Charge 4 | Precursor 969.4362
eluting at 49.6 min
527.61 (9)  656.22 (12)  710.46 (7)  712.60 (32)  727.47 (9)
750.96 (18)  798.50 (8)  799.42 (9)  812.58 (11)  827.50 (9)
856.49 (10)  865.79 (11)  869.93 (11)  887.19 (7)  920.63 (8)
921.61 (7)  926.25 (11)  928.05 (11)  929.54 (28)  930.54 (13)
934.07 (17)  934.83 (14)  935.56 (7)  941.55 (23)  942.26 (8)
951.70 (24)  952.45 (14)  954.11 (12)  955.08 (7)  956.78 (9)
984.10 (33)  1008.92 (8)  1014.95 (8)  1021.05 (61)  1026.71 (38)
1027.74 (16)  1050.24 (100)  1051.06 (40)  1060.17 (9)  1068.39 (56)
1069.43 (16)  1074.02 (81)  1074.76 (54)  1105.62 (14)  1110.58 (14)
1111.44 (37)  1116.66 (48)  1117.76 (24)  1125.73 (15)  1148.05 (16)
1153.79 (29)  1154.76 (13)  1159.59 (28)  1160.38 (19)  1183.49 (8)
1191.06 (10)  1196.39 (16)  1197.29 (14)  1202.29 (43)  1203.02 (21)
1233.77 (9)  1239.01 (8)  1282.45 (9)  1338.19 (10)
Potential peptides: {"AAQEQQAAQGAEQAQDN[Deamidated]GPKDDNVVDADFKEVDEDK": "tentative, 40%", "AAQEQQAAQGAEQAQDNGPKDDN[Deamidated]VVDADFKEVDEDK": "speculative, 35%"}
Too few site-determining ions to place the modification firmly.
Labelled peaks, taking the likeliest candidate:
1068.39	y19++
712.60	y19+++
1125.73	y20++
750.96	y20+++
984.10	y27+++
1026.71	y28+++
1050.24	y29+++
1074.02	y30+++
1202.29	y33+++
656.22	b6
727.47	b7
798.50	b8
926.25	b9
1183.49	b12
1233.77	b24++
710.46	b7-NH3
1116.66	y31+++ or y20-H2O++

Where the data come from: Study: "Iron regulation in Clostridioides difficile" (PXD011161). The sample was prepared from Clostridioides difficile 050-P50-2011. Cells lysed by sonication in urea/thiourea/CHAPS buffer, acetone precipitation, SDS-PAGE with lanes cut into 10 slices, in-gel trypsin digestion; nanoLC (self-packed C18, 80 min acetic acid/acetonitrile gradient) on an Orbitrap Elite. Conditions of this sample: material: cells (cytoplasmic proteome); genotype: wild type; treatment: low iron; dose: 0.2 µM iron; time: exponential growth phase; medium: Clostridium difficile minimal medium (CDMM). Protein cleavage by trypsin. Instrument used: LTQ Orbitrap Elite. Fragmentation used: CID. Fragments were measured at unit resolution, so match them within 0.5 m/z.